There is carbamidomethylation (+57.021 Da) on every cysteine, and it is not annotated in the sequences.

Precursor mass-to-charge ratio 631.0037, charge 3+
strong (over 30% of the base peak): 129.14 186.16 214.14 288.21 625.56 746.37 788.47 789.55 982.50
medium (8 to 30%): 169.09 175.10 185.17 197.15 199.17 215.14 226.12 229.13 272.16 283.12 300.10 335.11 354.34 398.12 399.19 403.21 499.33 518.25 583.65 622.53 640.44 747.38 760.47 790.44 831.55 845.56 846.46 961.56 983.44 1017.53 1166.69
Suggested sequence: VNVNGGAIAIGHPIGMSGAR
Estimated probability: 90%
Modifications: none; Chemical formula: C80H135N27O24S; Error: -0.1 ppm; Share of listed intensity explained: 38%; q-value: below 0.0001; Measured neutral mass: 1889.989 Da
Ion assignments: 175.10 y1, 186.16 a2, 197.15 b2-NH3, 214.14 b2, 229.13 y2-NH3, 583.65 y12++, 640.44 y13++, 788.47 y8, 789.55 y8 isotope, 982.50 y10, 983.44 y10 isotope, 1166.69 y12

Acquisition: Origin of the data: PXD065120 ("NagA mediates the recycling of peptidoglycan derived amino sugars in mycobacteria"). The sample was taken from Mycolicibacterium smegmatis. Protein cleavage by trypsin. Which instrument? Orbitrap Fusion. Fragment tolerance: 0.5 m/z.